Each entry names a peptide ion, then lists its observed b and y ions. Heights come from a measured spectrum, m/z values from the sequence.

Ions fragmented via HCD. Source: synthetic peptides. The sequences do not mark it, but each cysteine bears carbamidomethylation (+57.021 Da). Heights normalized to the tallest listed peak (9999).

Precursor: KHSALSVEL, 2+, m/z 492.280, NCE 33
132.10; 9999 (y1)
261.14; 1505 (y2)
266.16; 1924 (b2)
312.68; 751 (b6²⁺)
362.21; 1193 (b7²⁺)
424.23; 1123 (b4)
537.31; 3403 (b5)
624.35; 5566 (b6)
723.41; 9350 (b7)
852.46; 4824 (b8)

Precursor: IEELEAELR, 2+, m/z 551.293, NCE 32
175.12; 901 (y1)
243.13; 6616 (b2)
288.20; 1883 (y2)
365.71; 166 (y6²⁺)
372.18; 2070 (b3)
417.25; 680 (y3)
485.26; 148 (b4)
488.28; 2990 (y4)
614.30; 35 (b5)
617.33; 3955 (y5)
685.34; 49 (b6)
730.41; 4047 (y6)
859.45; 9999 (y7)
988.49; 4111 (y8)

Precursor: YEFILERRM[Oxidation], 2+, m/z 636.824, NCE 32
166.05; 1777 (y1)
293.11; 9999 (b2)
440.18; 5371 (b3)
478.26; 2925 (y3)
490.77; 4714 (y7²⁺)
553.27; 1326 (b4)
554.30; 3347 (b8²⁺)
607.30; 738 (y4)
795.39; 563 (b6)
1109.58; 629 (y8)

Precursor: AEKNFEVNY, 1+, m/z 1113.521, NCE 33
201.09; 1088 (b2)
296.12; 1151 (y2)
329.18; 2427 (b3)
395.19; 1120 (y3)
443.22; 9999 (b4)
590.29; 5781 (b5)
671.30; 861 (y5)
719.34; 7133 (b6)
818.40; 5732 (b7)
913.44; 2279 (y7)
932.45; 2866 (b8)

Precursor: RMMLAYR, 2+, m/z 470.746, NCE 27
175.12; 9999 (y1)
409.22; 537 (y3)
522.30; 790 (y4)
532.27; 2627 (b4)
603.31; 7939 (b5)
653.34; 2964 (y5)
766.37; 7358 (b6)
784.38; 7416 (y6)

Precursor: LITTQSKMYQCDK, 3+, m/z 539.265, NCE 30
147.11; 2146 (y1)
227.18; 1394 (b2)
262.14; 232 (y2)
422.17; 687 (y3)
594.26; 737 (y9²⁺)
644.79; 1828 (y10²⁺)
695.31; 9999 (y11²⁺)
713.29; 791 (y5)
751.85; 1789 (y12²⁺)
844.33; 934 (y6)
1059.46; 901 (y8)
1187.52; 299 (y9)

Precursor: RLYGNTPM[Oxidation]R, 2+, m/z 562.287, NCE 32
175.12; 9379 (y1)
270.19; 864 (b2)
353.19; 766 (b6²⁺)
419.21; 889 (y3)
433.26; 814 (b3)
604.32; 3232 (b5)
691.32; 738 (y6)
705.37; 9999 (b6)
802.42; 699 (b7)
854.38; 1710 (y7)
949.46; 2247 (b8)
967.47; 2893 (y8)

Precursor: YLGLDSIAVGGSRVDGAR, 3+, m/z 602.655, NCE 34
175.12; 837 (y1)
277.15; 1262 (b2)
303.18; 2191 (y3)
334.18; 989 (b3)
409.22; 120 (y8²⁺)
418.20; 261 (y4)
437.73; 292 (y9²⁺)
447.26; 71 (b4)
487.26; 288 (y10²⁺)
517.27; 80 (y5)
522.78; 1088 (y11²⁺)
579.32; 455 (y12²⁺)
622.84; 2878 (y13²⁺)
680.35; 2973 (y14²⁺)
736.89; 867 (y15²⁺)
752.39; 133 (b15²⁺)
760.41; 508 (y7)
762.40; 121 (b7)
765.41; 9999 (y16²⁺)
821.95; 995 (y17²⁺)
874.45; 176 (y9)
932.51; 62 (b9)
973.52; 75 (y10)

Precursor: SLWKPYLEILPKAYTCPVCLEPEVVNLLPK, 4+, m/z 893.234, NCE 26
147.11; 217 (y1)
201.12; 274 (b2)
244.17; 2822 (y2)
357.25; 690 (y3)
387.20; 621 (b3)
388.21; 98 (b6²⁺)
470.33; 149 (y4)
504.81; 7197 (y9²⁺)
509.27; 298 (b8²⁺)
515.30; 379 (b4)
565.82; 1023 (b9²⁺)
569.33; 297 (y10²⁺)
584.38; 971 (y5)
602.01; 215 (b15³⁺)
622.36; 846 (b10²⁺)
655.35; 114 (b16³⁺)
683.45; 890 (y6)
687.70; 172 (b17³⁺)
705.89; 389 (y12²⁺)
720.72; 773 (b18³⁺)
744.06; 905 (y19³⁺)
770.45; 133 (b13²⁺)
774.07; 464 (b19³⁺)
775.41; 215 (b6)
782.51; 613 (y7)
803.95; 296 (y14²⁺)
851.98; 389 (b14²⁺)
887.13; 274 (b22³⁺)
888.50; 526 (b7)
911.56; 512 (y8)
982.52; 4111 (b16²⁺)
1008.61; 9999 (y9)
1017.54; 862 (b8)
1080.58; 2639 (b18²⁺)
1115.58; 1065 (y19²⁺)
1130.62; 930 (b9)
1137.65; 1522 (y10)
1160.60; 870 (b19²⁺)
1217.14; 329 (b20²⁺)
1243.71; 1839 (b10)
1250.74; 876 (y11)
1281.66; 1249 (b21²⁺)
1410.77; 940 (y12)

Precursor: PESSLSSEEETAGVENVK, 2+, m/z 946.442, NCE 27
147.11; 1681 (y1)
227.10; 5029 (b2)
246.18; 892 (y2)
314.13; 3869 (b3)
360.22; 2086 (y3)
401.17; 2751 (b4)
489.27; 4047 (y4)
514.25; 2883 (b5)
588.34; 460 (y5)
601.28; 2317 (b6)
645.36; 4067 (y6)
688.31; 673 (b7)
716.39; 2192 (y7)
833.39; 437 (y16²⁺)
1075.53; 3698 (y10)
1176.49; 709 (b11)
1204.57; 2440 (y11)
1247.53; 923 (b12)
1291.60; 5698 (y12)
1304.55; 440 (b13)
1378.63; 9999 (y13)
1403.62; 740 (b14)
1491.72; 1999 (y14)
1532.66; 387 (b15)
1578.75; 1208 (y15)
1646.70; 351 (b16)
1665.78; 2265 (y16)

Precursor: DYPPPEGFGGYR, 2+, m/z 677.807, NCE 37
175.12; 410 (y1)
279.10; 546 (b2)
376.15; 71 (b3)
395.20; 104 (y3)
441.71; 3357 (y8²⁺)
452.23; 440 (y4)
490.24; 9999 (y9²⁺)
538.76; 1481 (y10²⁺)
599.29; 277 (y5)
656.32; 2199 (y6)
785.36; 1424 (y7)
882.41; 6000 (y8)
979.46; 4482 (y9)
1076.52; 1219 (y10)

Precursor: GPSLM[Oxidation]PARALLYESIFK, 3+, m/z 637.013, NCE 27
147.11; 711 (y1)
155.08; 2063 (b2)
242.11; 1843 (b3)
294.18; 1263 (y2)
355.20; 557 (b4)
393.71; 154 (y6²⁺)
407.27; 160 (y3)
413.72; 270 (b8²⁺)
449.23; 505 (b9²⁺)
450.25; 150 (y7²⁺)
494.30; 608 (y4)
502.23; 818 (b5)
505.78; 903 (b10²⁺)
506.79; 108 (y8²⁺)
562.32; 587 (b11²⁺)
599.29; 19 (b6)
620.36; 271 (y10²⁺)
623.34; 514 (y5)
643.85; 149 (b12²⁺)
655.88; 178 (y11²⁺)
670.32; 42 (b7)
704.40; 9999 (y12²⁺)
708.37; 172 (b13²⁺)
751.89; 177 (b14²⁺)
777.92; 5414 (y13²⁺)
786.40; 1410 (y6)
808.43; 36 (b15²⁺)
826.42; 24 (b8)
834.46; 2639 (y14²⁺)
877.98; 6684 (y15²⁺)
897.46; 229 (b9)
899.49; 1109 (y7)
926.51; 33 (y16²⁺)
1010.55; 205 (b10)
1012.57; 136 (y8)
1083.61; 134 (y9)
1123.63; 103 (b11)
1286.69; 32 (b12)
1407.80; 34 (y12)
1502.77; 20 (b14)

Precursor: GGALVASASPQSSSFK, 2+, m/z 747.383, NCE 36
115.05; 56 (b2)
147.11; 826 (y1)
186.09; 8114 (b3)
294.18; 983 (y2)
299.17; 6576 (b4)
381.21; 1433 (y3)
398.24; 1029 (b5)
468.25; 2254 (y4)
469.28; 249 (b6)
555.28; 4340 (y5)
683.34; 544 (y6)
780.39; 9999 (y7)
867.42; 4458 (y8)
938.46; 2208 (y9)
1025.49; 5082 (y10)
1096.53; 7675 (y11)
1195.60; 1965 (y12)

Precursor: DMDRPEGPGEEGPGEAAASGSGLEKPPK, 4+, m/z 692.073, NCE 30
147.11; 1556 (y1)
171.11; 887 (y3²⁺)
244.17; 2389 (y2)
247.07; 1490 (b2)
341.22; 9999 (y3)
428.25; 808 (y8²⁺)
449.69; 539 (b8²⁺)
456.76; 637 (y9²⁺)
469.31; 1755 (y4)
478.20; 1221 (b9²⁺)
499.26; 3979 (y16³⁺)
500.28; 2614 (y10²⁺)
518.20; 2558 (b4)
535.80; 2085 (y11²⁺)
542.72; 2392 (b10²⁺)
571.31; 1461 (y12²⁺)
598.36; 1097 (y5)
606.83; 3513 (y13²⁺)
607.24; 650 (b11²⁺)
635.75; 1121 (b12²⁺)
655.66; 1024 (y21³⁺)
671.35; 2151 (y14²⁺)
699.86; 2514 (y15²⁺)
744.30; 3437 (b6)
748.39; 7123 (y16²⁺)
768.46; 1217 (y7)
776.90; 6962 (y17²⁺)
801.32; 6293 (b7)
840.41; 1511 (y26³⁺)
841.42; 2942 (y18²⁺)
912.51; 2032 (y9)
934.46; 1323 (y20²⁺)
955.39; 2744 (b9)
999.55; 2719 (y10)
1070.58; 1656 (y11)
1084.44; 2839 (b10)
1141.62; 894 (y12)
1212.66; 770 (y13)
1270.50; 1805 (b12)